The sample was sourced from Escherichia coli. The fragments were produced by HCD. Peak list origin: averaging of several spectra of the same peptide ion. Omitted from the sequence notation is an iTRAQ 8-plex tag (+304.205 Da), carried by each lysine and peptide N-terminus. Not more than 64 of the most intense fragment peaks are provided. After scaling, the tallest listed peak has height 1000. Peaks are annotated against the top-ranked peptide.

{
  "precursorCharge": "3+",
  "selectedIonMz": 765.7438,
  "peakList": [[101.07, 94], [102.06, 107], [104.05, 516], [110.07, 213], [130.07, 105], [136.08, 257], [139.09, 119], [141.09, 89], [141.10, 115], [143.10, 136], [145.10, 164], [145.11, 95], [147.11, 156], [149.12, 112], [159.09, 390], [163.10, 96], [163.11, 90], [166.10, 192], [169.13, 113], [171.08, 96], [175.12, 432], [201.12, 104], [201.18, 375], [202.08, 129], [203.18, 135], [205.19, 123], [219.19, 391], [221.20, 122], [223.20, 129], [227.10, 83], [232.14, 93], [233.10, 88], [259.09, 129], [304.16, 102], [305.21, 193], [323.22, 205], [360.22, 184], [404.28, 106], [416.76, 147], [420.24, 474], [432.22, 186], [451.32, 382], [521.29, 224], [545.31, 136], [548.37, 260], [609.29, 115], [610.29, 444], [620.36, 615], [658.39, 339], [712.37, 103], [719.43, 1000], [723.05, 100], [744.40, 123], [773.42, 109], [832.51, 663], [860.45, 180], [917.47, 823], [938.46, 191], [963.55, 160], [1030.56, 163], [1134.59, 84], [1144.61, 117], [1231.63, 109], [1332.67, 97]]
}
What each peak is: 175.12 [y1] | 304.16 [y2] | 432.22 [y3] | 545.31 [y4] | 658.39 [y5] | 773.42 [y6] | 860.45 [y7] | 917.47 [y8] | 1030.56 [y9] | 1144.61 [y10] | 1231.63 [y11] | 1332.67 [y12] | 420.24 [b1] | 521.29 [b2] | 620.36 [b3] | 719.43 [b4] | 832.51 [b5] | 963.55 [b6] | 1134.59 [b8-NH3] | 201.12 [int TV] | 202.08 [int SN] | 233.10 [int MT] | 101.07 [imm(Q)] | 102.06 [imm(E)] | 104.05 [imm(M)] | 305.21 [whole tag]
Top candidate: N[Deamidated]TVVIMTSNLGSDLIQER (very high, 99%)
Share of listed intensity explained: 53%; Protein: Chaperone protein ClpB (clpB, P63284); Protein positions: 711-728; Taxon: Escherichia coli; Residues whose order the peaks leave open: none